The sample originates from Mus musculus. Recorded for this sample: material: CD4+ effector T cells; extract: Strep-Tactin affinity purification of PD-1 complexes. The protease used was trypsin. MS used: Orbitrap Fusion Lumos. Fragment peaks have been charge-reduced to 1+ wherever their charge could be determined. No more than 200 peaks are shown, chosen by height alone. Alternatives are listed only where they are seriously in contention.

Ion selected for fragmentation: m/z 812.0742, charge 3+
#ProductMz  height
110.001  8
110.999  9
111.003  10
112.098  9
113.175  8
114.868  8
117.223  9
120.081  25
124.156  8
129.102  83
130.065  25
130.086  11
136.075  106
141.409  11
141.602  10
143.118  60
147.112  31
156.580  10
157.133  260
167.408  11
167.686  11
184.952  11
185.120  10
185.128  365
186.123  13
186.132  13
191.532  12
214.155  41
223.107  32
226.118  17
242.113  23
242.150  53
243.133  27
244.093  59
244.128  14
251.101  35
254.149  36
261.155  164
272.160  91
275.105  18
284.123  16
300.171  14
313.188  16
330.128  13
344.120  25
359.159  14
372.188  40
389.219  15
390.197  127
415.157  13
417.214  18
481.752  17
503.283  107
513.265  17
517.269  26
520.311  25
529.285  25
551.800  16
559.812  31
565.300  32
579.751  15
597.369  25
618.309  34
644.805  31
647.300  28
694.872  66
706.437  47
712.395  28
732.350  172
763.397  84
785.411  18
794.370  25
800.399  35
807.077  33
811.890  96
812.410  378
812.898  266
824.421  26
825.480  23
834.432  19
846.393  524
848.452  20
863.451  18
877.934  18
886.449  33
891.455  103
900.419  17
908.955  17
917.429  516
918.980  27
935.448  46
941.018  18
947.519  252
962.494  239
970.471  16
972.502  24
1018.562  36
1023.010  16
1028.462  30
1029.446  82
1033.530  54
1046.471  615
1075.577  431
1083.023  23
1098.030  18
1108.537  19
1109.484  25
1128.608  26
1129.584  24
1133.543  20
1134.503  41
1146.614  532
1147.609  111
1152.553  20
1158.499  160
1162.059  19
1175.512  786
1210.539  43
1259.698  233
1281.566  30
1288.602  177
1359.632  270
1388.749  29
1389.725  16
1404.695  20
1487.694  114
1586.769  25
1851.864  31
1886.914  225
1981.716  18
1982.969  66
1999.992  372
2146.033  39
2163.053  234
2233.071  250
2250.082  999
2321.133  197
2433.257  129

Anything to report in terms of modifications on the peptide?
Yes, record carbamidomethylation on K7.

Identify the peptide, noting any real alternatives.
LASYLDK(+57.02)VQALEEANNDLENK
Assignment confidence: strong

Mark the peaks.
| m/z | ion |
|---|---|
| 2250.082 | y19 |
| 1175.512 | y10 |
| 1046.471 | y9 |
| 1146.614 | b10 |
| 846.393 | y7 |
| 917.429 | y8 |
| 1075.577 | b9 |
| 1999.992 | y17 |
| 185.128 | b2 |
| 1359.632 | y12 |
| 157.133 | a2 |
| 947.519 | b8 |
| 2233.071 | y19-NH3 |
| 2163.053 | y18 |
| 1259.698 | b11 |
| 1886.914 | y16 |
| 2321.133 | y20 |
| 1288.602 | y11 |
| 732.350 | y6 |
| 261.155 | y2 |
| 1158.499 | y10-NH3 |
| 390.197 | y3 |
| 1487.694 | y13 |
| 1147.609 | b10 13C |
| 503.283 | y4 |
| 136.075 | immonium Y |
| 272.160 | b3 |
| 129.102 | y1-H2O |
| 1029.446 | y9-NH3 |
| 1982.969 | y17-NH3 |
| 694.872 | b12++ |
| 244.093 | int EN |
| 935.448 | y16-NH3++ |
| 372.188 | y3-H2O |
| 2146.033 | y18-NH3 |
| 254.149 | b3-H2O |
| 251.101 | int SY |
| 618.309 | y5 |
| 886.449 | y15++ |
| 223.107 | int SY-CO |
| 565.300 | b10-NH3++ |
| 644.805 | y11++ |
| 147.112 | y1 |
| 1028.462 | y9-H2O |
| 1388.749 | b12 |
| 243.133 | int LE |
| 1128.608 | b10-H2O |
| 529.285 | b9-H2O++ |
| 344.120 | int NND |
| 1586.769 | y14 |
| 1129.584 | b10-NH3 |
| 848.452 | b7 |
| 1152.553 | y20-NH3++ |
| 417.214 | b4-H2O |
| 877.934 | y15-NH3++ |
| 908.955 | b16++ |
| 313.188 | int QAL |
| 1023.010 | b18++ |
| 579.751 | y10-NH3++ |
| 244.128 | y2-NH3 |
| 415.157 | int ANND |
| 330.128 | int EEA |
| 186.132 | b2 13C |
| 130.086 | y1-NH3 |